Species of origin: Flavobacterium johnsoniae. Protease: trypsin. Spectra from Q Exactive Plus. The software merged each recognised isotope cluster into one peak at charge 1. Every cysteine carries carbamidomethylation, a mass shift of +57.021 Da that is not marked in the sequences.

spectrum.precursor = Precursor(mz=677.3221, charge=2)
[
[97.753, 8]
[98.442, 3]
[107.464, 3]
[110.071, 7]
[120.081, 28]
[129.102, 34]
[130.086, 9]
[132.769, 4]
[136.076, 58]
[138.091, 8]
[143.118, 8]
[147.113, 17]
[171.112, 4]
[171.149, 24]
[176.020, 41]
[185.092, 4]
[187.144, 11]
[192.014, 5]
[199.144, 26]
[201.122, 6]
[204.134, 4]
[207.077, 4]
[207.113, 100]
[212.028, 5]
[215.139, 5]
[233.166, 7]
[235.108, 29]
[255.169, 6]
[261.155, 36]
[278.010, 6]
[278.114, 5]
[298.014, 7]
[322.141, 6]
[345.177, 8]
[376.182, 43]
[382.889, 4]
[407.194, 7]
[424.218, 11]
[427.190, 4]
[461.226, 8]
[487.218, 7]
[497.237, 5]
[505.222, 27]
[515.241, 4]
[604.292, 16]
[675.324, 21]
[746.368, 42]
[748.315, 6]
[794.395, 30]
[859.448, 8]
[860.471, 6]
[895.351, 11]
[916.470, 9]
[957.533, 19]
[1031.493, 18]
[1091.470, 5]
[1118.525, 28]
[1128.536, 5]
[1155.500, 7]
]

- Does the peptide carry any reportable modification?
  Yes, namely oxidation on M5 and deamidation on N9.

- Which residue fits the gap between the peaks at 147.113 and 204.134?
  Spacing 57.021 -> glycine (G), residue mass 57.021.

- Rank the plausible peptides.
  #1 VVLFM[Oxidation]NEEN[Deamidated]GGK (99%)

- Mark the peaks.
  y4+	376.182
y3+	261.155
y1-H2O+	129.102
F immonium	120.081
y5+	505.222
b2+	199.144
a2+	171.149
y1+	147.113
y8+	895.351
y1-NH3+	130.086
y5-H2O+	487.218
y10+	1155.500
y7+	748.315
y2+	204.134

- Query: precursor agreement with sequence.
  Using the theoretical m/z of 677.3214, one obtains an error of +1.1 ppm.